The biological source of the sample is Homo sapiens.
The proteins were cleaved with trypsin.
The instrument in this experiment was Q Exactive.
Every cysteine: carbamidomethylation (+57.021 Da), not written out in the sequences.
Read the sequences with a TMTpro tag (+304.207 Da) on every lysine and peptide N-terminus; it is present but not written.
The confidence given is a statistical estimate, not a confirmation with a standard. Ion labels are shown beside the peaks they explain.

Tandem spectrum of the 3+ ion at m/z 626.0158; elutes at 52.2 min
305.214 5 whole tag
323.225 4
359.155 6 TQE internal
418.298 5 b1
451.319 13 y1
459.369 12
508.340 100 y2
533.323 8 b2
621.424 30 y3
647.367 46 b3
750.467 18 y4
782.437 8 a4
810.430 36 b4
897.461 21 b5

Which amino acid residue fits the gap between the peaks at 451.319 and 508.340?
The gap equals 57.021 and corresponds to glycine (G), which has a residue mass of 57.021.

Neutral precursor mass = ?
First m/z − 1.00728, then × 3: 1875.026 Da.

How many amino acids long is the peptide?
11 residues.

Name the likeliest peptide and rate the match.
#1 LDNYSTQELGK (confidence 99%)

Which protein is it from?
5'-nucleotidase (NT5E, P21589), residues 331 to 341.